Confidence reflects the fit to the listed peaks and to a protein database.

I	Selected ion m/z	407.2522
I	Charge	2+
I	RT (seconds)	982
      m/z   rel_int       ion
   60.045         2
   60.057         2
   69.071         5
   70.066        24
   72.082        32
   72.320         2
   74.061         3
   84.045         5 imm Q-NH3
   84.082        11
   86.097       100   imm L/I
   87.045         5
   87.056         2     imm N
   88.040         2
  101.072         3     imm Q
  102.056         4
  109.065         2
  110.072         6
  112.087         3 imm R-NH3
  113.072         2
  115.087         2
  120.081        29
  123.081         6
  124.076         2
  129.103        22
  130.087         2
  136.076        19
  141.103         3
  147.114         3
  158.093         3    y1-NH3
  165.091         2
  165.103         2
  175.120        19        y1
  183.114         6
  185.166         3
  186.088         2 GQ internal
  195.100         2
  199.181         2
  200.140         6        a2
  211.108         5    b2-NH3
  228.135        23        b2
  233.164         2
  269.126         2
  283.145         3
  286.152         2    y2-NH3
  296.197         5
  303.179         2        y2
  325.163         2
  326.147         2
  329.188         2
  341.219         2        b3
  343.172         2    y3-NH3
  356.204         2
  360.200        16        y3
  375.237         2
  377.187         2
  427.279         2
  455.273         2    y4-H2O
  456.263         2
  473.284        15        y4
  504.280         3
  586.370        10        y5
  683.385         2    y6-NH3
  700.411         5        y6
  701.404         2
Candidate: INILGQR
Posterior probability: 99%
Other possibilities: none in contention
PTMs: none; Chemical formula: C35H64N12O10; Calculated mass: 812.4868 Da; Precursor error: +3.7 ppm; Share of listed intensity explained: 49%; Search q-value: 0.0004; Protein match: PurE domain-containing protein (NITMOv2_0481, A0A0K2G8K9); Location: 244-250; Residues the ladder does not order: none

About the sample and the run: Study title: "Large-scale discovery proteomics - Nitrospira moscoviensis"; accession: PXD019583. Origin (species): Nitrospira moscoviensis. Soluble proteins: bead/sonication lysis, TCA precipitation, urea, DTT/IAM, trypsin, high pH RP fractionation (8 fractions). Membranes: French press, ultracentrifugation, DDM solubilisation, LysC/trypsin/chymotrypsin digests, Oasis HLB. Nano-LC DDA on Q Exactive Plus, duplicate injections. Conditions of this sample: strain: M-1; genome: NZ_CP011801.1; material: cells; medium: NOB mineral salts medium with nitrite; setting: membrane bioreactor, steady state; extract: membrane protein fraction (DDM solubilised). Proteins were digested with trypsin.